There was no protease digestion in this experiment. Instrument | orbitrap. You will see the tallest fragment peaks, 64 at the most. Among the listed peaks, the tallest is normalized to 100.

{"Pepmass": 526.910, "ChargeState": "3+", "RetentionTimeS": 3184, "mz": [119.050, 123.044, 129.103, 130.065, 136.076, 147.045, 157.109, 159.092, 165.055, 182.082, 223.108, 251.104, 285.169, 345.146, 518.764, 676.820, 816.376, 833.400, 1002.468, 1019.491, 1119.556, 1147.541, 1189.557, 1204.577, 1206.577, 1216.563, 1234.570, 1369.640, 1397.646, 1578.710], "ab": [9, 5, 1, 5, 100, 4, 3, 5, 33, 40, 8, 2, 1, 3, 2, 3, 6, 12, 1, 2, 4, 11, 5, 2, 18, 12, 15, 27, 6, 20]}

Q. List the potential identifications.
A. RQYNRDWQSYY [99%]

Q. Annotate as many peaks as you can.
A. 136.076 [imm. Y], 159.092 [imm. W], 182.082 [y1], 223.108 [internal SY-28], 251.104 [internal SY], 285.169 [b2], 345.146 [y2], 816.376 [b6-17], 833.400 [b6], 1002.468 [b7-17], 1019.491 [b7], 1119.556 [a8], 1147.541 [b8], 1206.577 [a9], 1216.563 [b9-18], 1234.570 [b9], 1369.640 [a10], 1397.646 [b10], 1578.710 [prec]